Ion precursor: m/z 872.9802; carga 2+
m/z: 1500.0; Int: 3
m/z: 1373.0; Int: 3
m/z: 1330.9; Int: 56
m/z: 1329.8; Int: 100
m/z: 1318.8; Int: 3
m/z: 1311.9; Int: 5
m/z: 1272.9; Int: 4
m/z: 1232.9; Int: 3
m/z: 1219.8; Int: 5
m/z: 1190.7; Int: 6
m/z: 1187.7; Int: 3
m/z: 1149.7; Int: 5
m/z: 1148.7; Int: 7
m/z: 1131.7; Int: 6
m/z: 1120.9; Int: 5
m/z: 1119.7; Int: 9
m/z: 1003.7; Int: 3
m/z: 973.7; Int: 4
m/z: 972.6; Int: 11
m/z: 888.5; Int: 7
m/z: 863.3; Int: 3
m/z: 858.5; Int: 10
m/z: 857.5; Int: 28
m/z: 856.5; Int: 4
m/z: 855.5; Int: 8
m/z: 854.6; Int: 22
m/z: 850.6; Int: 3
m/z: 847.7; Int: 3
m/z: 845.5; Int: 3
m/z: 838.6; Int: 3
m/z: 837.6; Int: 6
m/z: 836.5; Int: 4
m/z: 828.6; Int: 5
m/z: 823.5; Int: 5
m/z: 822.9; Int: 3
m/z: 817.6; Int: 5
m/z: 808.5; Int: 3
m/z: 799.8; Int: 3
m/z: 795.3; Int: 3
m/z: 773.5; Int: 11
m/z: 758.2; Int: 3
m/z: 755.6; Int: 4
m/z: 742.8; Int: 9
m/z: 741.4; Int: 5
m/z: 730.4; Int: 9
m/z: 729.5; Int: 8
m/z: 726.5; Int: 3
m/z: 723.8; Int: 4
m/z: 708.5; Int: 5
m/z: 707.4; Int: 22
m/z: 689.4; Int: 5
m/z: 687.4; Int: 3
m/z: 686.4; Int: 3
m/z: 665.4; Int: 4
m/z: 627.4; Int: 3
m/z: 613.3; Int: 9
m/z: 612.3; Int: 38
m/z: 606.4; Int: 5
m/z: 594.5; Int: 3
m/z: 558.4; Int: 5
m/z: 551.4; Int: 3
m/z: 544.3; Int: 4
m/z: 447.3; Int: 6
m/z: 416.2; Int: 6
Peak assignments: y6 (558.4); y7 +E (687.4); y9 +GL (857.5); y10 +D (972.6); y11 +F (1119.7); y13 +PL (1329.8); y14 2+ +K (729.5); y16 2+ +GM (823.5); b7 (773.5); b8 +D (888.5); b11 +GLE (1187.7); b7-H2O (755.6); y9 13C (858.5); y10 13C (973.7); y13 13C (1330.9)
Candidate: VGMKPLFDGLEAAGIAR (0.99)
Error: +6.7 ppm | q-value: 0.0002 | Observed mass: 1743.946 Da

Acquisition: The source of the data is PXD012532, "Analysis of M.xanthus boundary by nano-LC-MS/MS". Origin (species): Myxococcus xanthus DK 1622. Proteomics of Myxococcus xanthus colony boundaries formed between wild-type DK1622 and the incompatible immunity mutant ΔMXAN_0049 on agar plates. Cells from the boundary zone are compared with cells from non-boundary interaction zones (DK1622 against DK1622 and ΔMXAN_0049 against ΔMXAN_0049), with three biological replicates each. Experimental condition: strain: DK1622; material: colony cells from interaction zone; medium: CTT agar (1.5%); pairing: wild type with wild type (non-boundary); genotype: wild type. The digest was prepared with trypsin. Fragmentation: CID; instrument: LTQ Orbitrap Velos. Low-resolution MS/MS; allow 0.5 m/z on fragment masses.